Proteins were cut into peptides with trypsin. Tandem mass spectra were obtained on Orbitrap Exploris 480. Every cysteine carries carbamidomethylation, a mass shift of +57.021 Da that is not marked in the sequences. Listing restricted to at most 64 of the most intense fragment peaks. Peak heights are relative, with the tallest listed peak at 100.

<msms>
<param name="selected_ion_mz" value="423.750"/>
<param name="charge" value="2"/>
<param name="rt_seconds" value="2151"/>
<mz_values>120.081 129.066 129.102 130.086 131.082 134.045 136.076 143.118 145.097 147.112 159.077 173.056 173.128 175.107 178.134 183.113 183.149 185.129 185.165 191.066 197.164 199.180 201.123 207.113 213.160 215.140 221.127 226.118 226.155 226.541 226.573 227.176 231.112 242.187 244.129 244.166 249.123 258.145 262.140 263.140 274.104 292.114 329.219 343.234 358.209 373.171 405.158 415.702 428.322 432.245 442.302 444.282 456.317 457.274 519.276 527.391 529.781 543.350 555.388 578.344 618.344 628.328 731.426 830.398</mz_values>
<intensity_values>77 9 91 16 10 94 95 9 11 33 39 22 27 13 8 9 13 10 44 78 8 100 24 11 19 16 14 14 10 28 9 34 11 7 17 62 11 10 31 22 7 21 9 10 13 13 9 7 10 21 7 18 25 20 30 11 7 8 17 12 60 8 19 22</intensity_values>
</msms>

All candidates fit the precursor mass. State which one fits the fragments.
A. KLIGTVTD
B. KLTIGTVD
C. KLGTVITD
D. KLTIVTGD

D fits best. Count of matched b and y ions: 2 for A, 4 for B, 2 for C and 7 for D.

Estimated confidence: almost certain, 99%
Assigned peaks:
134.045: y1
191.066: y2
292.114: y3
242.187: b2
343.234: b3
456.317: b4
555.388: b5
173.056: y2-H2O
274.104: y3-H2O
373.171: y4-H2O
428.322: a4
527.391: a5